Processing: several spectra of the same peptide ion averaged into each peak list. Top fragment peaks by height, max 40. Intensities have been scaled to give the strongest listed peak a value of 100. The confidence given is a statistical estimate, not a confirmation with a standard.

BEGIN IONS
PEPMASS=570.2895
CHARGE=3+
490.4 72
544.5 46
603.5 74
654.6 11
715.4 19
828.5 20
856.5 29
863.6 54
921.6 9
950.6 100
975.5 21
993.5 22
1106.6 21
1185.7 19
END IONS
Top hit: SYLEEHSFLITDVR
Probability correct: 0.90
PTMs: none | Elemental formula: C77H117N19O25 | Share of listed intensity explained: 83% | Order not shown by the fragments: S1-E5, T11-R14
Assigned peaks:
- 950.6: y8
- 603.5: y5
- 490.4: y4
- 863.6: y7
- 544.5: y9++
- 993.5: b8
- 975.5: b8-H2O
- 1106.6: b9
- 828.5: b7-H2O

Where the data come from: Species: Zea mays. Tandem mass spectra were obtained by HCD. Fragments were measured at unit resolution, so match them within 0.5 m/z.